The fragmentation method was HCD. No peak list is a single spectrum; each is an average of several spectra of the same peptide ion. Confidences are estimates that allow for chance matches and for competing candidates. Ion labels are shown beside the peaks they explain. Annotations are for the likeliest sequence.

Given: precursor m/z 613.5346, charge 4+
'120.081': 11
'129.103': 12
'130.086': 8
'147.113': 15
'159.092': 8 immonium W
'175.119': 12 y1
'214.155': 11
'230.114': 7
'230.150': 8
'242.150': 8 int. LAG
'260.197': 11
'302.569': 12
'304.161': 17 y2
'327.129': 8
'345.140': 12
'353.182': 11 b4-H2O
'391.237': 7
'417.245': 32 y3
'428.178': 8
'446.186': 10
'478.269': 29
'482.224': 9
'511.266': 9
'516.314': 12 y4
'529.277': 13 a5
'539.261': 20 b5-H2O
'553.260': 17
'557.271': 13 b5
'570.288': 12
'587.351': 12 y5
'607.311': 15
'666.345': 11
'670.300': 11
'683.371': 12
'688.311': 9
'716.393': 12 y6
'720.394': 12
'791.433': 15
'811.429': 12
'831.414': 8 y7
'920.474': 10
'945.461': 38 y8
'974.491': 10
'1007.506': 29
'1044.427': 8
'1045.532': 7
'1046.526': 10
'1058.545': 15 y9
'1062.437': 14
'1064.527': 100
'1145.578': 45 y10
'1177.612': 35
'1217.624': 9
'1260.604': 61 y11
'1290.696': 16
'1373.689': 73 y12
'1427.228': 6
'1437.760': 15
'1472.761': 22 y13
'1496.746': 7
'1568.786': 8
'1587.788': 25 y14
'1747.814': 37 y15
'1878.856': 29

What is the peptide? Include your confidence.
1) ELAGWM[Oxidation]C[Carbamidomethyl]DVLDSINDEAVIER 99%

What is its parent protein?
Serine hydroxymethyltransferase (glyA, P0A825), residues 381 to 401.

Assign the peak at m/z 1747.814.
Assignment for m/z 1747.814: y15, i.e. the last 15 residues (CDVLDSINDEAVIER), charge 1+.

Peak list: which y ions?
y1, y2, y3, y4, y5, y6, y7, y8, y9, y10, y11, y12, y13, y14 and y15.